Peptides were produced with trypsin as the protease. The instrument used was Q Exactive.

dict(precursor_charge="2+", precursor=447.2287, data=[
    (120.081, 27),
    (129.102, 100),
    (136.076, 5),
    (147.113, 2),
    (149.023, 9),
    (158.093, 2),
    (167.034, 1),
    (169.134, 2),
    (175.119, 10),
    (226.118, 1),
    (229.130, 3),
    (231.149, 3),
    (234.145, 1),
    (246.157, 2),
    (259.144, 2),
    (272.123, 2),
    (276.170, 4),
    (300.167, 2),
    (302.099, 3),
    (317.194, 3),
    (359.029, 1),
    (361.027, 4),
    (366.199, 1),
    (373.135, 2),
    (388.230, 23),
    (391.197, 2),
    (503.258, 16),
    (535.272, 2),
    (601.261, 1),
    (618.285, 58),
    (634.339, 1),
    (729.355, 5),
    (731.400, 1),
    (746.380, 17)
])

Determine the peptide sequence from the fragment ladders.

A precursor at m/z 447.2287 with charge 2+ means a neutral mass of 892.443 Da.

For the y series, read from the C-terminus and start from water plus a proton (19.018):
y1 175.119: +156.101 = R
y2 246.157: +71.038 = A
y3 317.194: +71.037 = A
y4 388.230: +71.036 = A
y5 503.258: +115.028 = D
y6 618.285: +115.027 = D
y7 746.380: +128.095 = K
From the final y ion to the whole peptide (MH+): 147.07 = F

Series: b; read from: N-terminus; start: a proton (1.007):
b2 276.170: +275.163 = possibly F + K (order not shown)
b3 391.197: +115.027 = D

Peptide: FKDDAAAR | calculated mass: 892.440 Da.

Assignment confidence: very strong, 99%
Explained peaks: F immonium (120.081) | y1-NH3 (158.093) | y1 (175.119) | y2-NH3 (229.130) | y2 (246.157) | b2-NH3 (259.144) | b2 (276.170) | y3-NH3 (300.167) | internal DDA (302.099) | y3 (317.194) | internal DDAA (373.135) | y4 (388.230) | b3 (391.197) | y5 (503.258) | y6-NH3 (601.261) | y6 (618.285) | y7-NH3 (729.355) | y7 (746.380)